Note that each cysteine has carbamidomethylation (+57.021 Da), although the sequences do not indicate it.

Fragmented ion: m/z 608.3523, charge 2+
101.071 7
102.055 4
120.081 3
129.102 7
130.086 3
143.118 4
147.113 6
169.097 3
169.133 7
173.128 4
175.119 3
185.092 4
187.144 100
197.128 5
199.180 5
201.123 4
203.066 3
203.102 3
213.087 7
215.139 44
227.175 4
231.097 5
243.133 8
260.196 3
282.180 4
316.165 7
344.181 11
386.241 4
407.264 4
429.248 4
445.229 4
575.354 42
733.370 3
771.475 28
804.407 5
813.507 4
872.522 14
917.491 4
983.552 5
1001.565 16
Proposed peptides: {"TLETPVPAFLK": "99%"}
Modified residues: none
Chemical formula: C58H94N12O16
Calculated monoisotopic mass: 1214.6911 Da
Mass error: -0.8 ppm
Intensity explained: 84%
Source protein: Nestin (NES, P48681)
Protein positions: 363-373
Residues the ladder does not order: T1-L2, P5-V6, P7-A8
Annotated peaks: immonium E at 102.055, immonium F at 120.081, y_1-H2O at 129.102, y_1-NH3 at 130.086, y_1 at 147.113, PA internal at 169.097, a_2 at 187.144, b_2-H2O at 197.128, ET-CO internal at 203.102, ET-H2O internal at 213.087, b_2 at 215.139, ET internal at 231.097, LE internal at 243.133, y_2 at 260.196, PAF internal at 316.165, b_3 at 344.181, y_7 2+ at 386.241, y_3 at 407.264, PAFL internal at 429.248, b_4 at 445.229, y_5 at 575.354, y_7 at 771.475, y_8 at 872.522, y_9-H2O at 983.552, y_9 at 1001.565

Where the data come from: Source organism: Homo sapiens. Sample conditions: method: strong cation exchange fractionation; extract: strong cation exchange peptide fraction; fraction: SCX fraction 4. The fragmentation method was HCD.